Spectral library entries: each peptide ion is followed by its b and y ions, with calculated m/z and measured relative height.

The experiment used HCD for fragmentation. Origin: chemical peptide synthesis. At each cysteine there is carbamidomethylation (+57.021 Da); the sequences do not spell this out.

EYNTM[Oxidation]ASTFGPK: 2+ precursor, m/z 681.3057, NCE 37
  147.113 : 100 = y1
  244.166 : 519 = y2
  293.113 : 130 = b2
  301.187 : 839 = y3
  407.156 : 50 = b3
  427.707 : 20 = y8^2+
  448.255 : 490 = y4
  478.231 : 20 = y9^2+
  508.204 : 10 = b4
  549.303 : 330 = y5
  636.335 : 649 = y6
  707.372 : 999 = y7
  854.408 : 190 = y8
  955.455 : 100 = y9
  1069.498 : 60 = y10

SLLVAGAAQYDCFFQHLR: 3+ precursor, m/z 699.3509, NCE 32
  175.119 : 180 = y1
  201.123 : 999 = b2
  288.203 : 150 = y2
  314.207 : 669 = b3
  413.276 : 100 = b4
  425.262 : 280 = y3
  484.313 : 30 = b5
  504.248 : 40 = y7^2+
  553.320 : 220 = y4
  561.761 : 30 = y8^2+
  643.293 : 110 = y9^2+
  700.389 : 260 = y5
  707.322 : 100 = y10^2+
  742.841 : 180 = y11^2+
  778.359 : 80 = y12^2+
  806.870 : 250 = y13^2+
  842.388 : 420 = y14^2+
  847.457 : 130 = y6
  891.923 : 140 = y15^2+
  948.465 : 60 = y16^2+
  1007.488 : 280 = y7
  1122.515 : 350 = y8
  1285.578 : 400 = y9
  1413.637 : 120 = y10
  1484.674 : 70 = y11
  1612.733 : 20 = y13
  1683.770 : 10 = y14

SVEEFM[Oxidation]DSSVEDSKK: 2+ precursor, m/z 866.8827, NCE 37
  147.113 : 150 = y1
  187.108 : 999 = b2
  275.208 : 160 = y2
  316.150 : 320 = b3
  362.240 : 400 = y3
  445.193 : 210 = b4
  477.267 : 370 = y4
  606.309 : 290 = y5
  644.790 : 60 = y11^2+
  705.378 : 180 = y6
  792.410 : 310 = y7
  879.442 : 500 = y8
  994.469 : 529 = y9
  1141.504 : 200 = y10
  1288.573 : 110 = y11
  1417.615 : 60 = y12

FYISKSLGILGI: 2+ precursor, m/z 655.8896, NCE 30
  132.102 : 330 = y1
  302.207 : 50 = y3
  311.139 : 999 = b2
  424.223 : 130 = b3
  472.313 : 30 = y5
  511.255 : 50 = b4
  585.397 : 30 = y6
  639.350 : 50 = b5
  672.429 : 30 = y7
  726.382 : 50 = b6
  800.524 : 130 = y8
  839.466 : 50 = b7
  887.556 : 529 = y9
  896.488 : 90 = b8
  1000.640 : 569 = y10
  1009.572 : 130 = b9
  1163.703 : 60 = y11
  1179.677 : 60 = b11

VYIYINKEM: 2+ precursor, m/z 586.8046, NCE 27
  150.058 : 110 = y1
  263.139 : 999 = b2
  279.101 : 20 = y2
  376.223 : 230 = b3
  399.197 : 20 = y6^2+
  407.196 : 100 = y3
  455.739 : 80 = y7^2+
  512.279 : 20 = b8^2+
  521.239 : 240 = y4
  537.270 : 10 = y8^2+
  539.286 : 70 = b4
  634.323 : 370 = y5
  652.370 : 40 = b5
  797.386 : 819 = y6
  910.470 : 729 = y7
  1023.551 : 100 = b8
  1073.534 : 130 = y8

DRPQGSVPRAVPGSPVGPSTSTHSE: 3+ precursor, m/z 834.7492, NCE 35
  148.060 : 189 = y1
  235.092 : 135 = y2
  272.135 : 324 = b2
  372.151 : 756 = y3
  473.199 : 108 = y4
  497.265 : 216 = b9^2+
  560.231 : 108 = y5
  582.318 : 216 = b11^2+
  659.355 : 135 = b13^2+
  702.871 : 405 = b14^2+
  740.369 : 162 = b7
  800.931 : 540 = b16^2+
  829.442 : 999 = b17^2+
  902.385 : 162 = y9
  921.484 : 189 = b19^2+
  972.008 : 216 = b20^2+
  1015.524 : 189 = b21^2+
  1066.048 : 486 = b22^2+
  1242.560 : 135 = y13

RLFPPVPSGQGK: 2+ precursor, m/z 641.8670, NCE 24
  147.113 : 70 = y1
  204.134 : 170 = y2
  270.192 : 30 = b2
  332.193 : 40 = y3
  389.214 : 70 = y4
  417.261 : 310 = b3
  514.314 : 40 = b4
  568.814 : 30 = b11^2+
  573.299 : 699 = y6
  710.435 : 999 = b6
  769.420 : 40 = y8
  866.473 : 320 = y9
  894.520 : 60 = b8
  951.541 : 70 = b9
  1013.541 : 30 = y10
  1079.600 : 200 = b10
  1126.625 : 40 = y11
  1136.621 : 110 = b11

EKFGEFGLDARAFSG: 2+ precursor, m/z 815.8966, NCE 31
  163.071 : 45 = y2
  258.145 : 227 = b2
  310.140 : 23 = y3
  405.213 : 579 = b3
  462.235 : 102 = b4
  537.278 : 91 = y5
  591.277 : 136 = b5
  608.315 : 999 = y6
  625.812 : 23 = b11^2+
  661.330 : 23 = b12^2+
  687.328 : 45 = y13^2+
  723.342 : 318 = y7
  734.865 : 57 = b13^2+
  738.346 : 57 = b6
  751.375 : 250 = y14^2+
  778.381 : 45 = b14^2+
  795.367 : 23 = b7
  836.426 : 148 = y8
  893.448 : 829 = y9
  908.451 : 34 = b8
  1023.478 : 125 = b9
  1040.516 : 851 = y10
  1169.559 : 227 = y11
  1226.580 : 829 = y12
  1373.648 : 965 = y13

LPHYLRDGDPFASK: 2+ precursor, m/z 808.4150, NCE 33
  147.113 : 130 = y1
  211.144 : 40 = b2
  234.145 : 340 = y2
  305.182 : 230 = y3
  348.203 : 110 = b3
  452.250 : 50 = y4
  511.266 : 40 = b4
  534.267 : 80 = b9^2+
  549.303 : 899 = y5
  582.793 : 90 = b10^2+
  656.328 : 90 = b11^2+
  691.846 : 80 = b12^2+
  703.347 : 330 = y12^2+
  721.352 : 50 = y7
  751.873 : 290 = y13^2+
  780.452 : 30 = b6
  895.478 : 60 = b7
  992.480 : 30 = y9
  1067.527 : 999 = b9
  1105.564 : 100 = y10
  1268.627 : 140 = y11
  1311.648 : 90 = b11
  1382.685 : 80 = b12
  1405.686 : 110 = y12

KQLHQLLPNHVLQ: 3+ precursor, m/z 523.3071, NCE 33
  147.076 : 999 = y1
  254.156 : 20 = b4^2+
  260.160 : 180 = y2
  318.185 : 200 = b5^2+
  354.195 : 30 = y6^2+
  374.727 : 180 = b6^2+
  431.269 : 70 = b7^2+
  496.288 : 30 = y4
  507.304 : 70 = b4
  536.817 : 60 = b9^2+
  605.346 : 120 = b10^2+
  610.331 : 10 = y5
  635.362 : 40 = b5
  654.880 : 40 = b11^2+
  707.383 : 140 = y6
  711.422 : 20 = b12^2+
  748.446 : 40 = b6
  820.468 : 30 = y7
  861.531 : 40 = b7
  1072.626 : 20 = b9

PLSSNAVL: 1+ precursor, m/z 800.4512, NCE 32
  211.144 : 490 = b2
  298.176 : 430 = b3
  385.208 : 200 = b4
  499.251 : 190 = b5
  570.288 : 999 = b6
  669.357 : 490 = b7

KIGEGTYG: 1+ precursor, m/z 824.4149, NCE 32
  239.103 : 999 = y2
  242.186 : 184 = b2
  299.208 : 241 = b3
  340.150 : 276 = y3
  397.172 : 241 = y4
  428.250 : 804 = b4
  485.272 : 367 = b5
  526.214 : 92 = y5
  583.236 : 666 = y6
  586.320 : 861 = b6
  696.320 : 494 = y7
  749.383 : 827 = b7

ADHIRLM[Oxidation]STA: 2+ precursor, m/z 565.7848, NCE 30
  187.071 : 120 = b2
  191.103 : 280 = y2
  324.130 : 759 = b3
  427.221 : 450 = b7^2+
  437.214 : 140 = b4
  470.737 : 360 = b8^2+
  472.753 : 999 = y8^2+
  521.261 : 519 = b9^2+
  530.266 : 360 = y9^2+
  593.315 : 200 = b5
  694.355 : 529 = y6
  706.399 : 130 = b6
  807.439 : 579 = y7
  853.435 : 290 = b7

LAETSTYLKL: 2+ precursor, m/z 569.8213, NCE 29
  132.102 : 60 = y1
  185.128 : 999 = b2
  260.197 : 380 = y2
  314.171 : 180 = b3
  373.281 : 130 = y3
  415.219 : 60 = b4
  477.761 : 10 = y8^2+
  504.274 : 60 = b9^2+
  513.279 : 10 = y9^2+
  536.344 : 120 = y4
  603.298 : 10 = b6
  637.392 : 120 = y5
  724.424 : 280 = y6
  766.362 : 50 = b7
  825.472 : 490 = y7
  879.446 : 30 = b8
  954.514 : 969 = y8
  1007.541 : 70 = b9
  1025.551 : 579 = y9